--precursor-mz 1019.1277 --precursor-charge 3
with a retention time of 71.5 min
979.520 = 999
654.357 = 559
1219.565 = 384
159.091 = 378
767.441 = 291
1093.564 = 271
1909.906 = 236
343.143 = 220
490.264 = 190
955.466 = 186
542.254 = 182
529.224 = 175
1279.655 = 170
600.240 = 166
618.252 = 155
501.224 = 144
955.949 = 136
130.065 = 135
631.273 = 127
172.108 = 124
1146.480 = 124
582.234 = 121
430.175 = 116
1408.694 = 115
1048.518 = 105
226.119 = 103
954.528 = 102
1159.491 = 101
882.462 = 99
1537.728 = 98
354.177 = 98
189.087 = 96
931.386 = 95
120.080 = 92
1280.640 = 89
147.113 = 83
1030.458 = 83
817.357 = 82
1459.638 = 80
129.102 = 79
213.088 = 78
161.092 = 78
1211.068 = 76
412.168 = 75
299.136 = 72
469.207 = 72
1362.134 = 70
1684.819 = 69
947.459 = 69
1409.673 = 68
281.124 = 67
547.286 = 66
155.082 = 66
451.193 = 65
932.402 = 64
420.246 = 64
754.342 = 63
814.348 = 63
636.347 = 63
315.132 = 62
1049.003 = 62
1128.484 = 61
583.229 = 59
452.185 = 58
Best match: STSGPGMPMNWPQFEEWNPDLPHTTAK (0.99)
Elemental formula: C136H195N35O42S2 | Theoretical neutral mass: 3054.3640 Da | Mass error: -0.9 ppm | Intensity explained: 71% | From protein: Protein kinase C and casein kinase substrate in neurons protein 1 (Pacsin1, Q61644) | Taxon: Mus musculus
Peak identities:
ion	m/z
y1	147.113
y4	420.246
y6	654.357
y7	767.441
y8	882.462
y9	979.520
y9++	490.264
y10	1093.564
y10++	547.286
y11	1279.655
y12	1408.694
y13	1537.728
y16	1909.906
y16++	955.466
y20++	1219.565
y23++	1362.134
b2	189.087
b7	618.252
b11	1146.480
y1-H2O	129.102
y6-H2O	636.347
b4-H2O	315.132
b6-H2O	469.207
b7-H2O	600.240
a2	161.092
int GP	155.082
int PD	213.088
int PQ	226.119
int SGPG	299.136
int PMN	343.143
int EWN	430.175
int PMNW	529.224
int PQFEE	631.273
int PQFEEW	817.357
imm. F	120.080
imm. W	159.091

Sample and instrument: The study covers Homo sapiens and Mus musculus. The sample: strain: C57BL/6; material: cerebellum; genotype: wild type; extract: whole tissue lysate (8 M urea); method: Orbitrap Exploris 480. Proteolysis was carried out with trypsin. These are HCD spectra.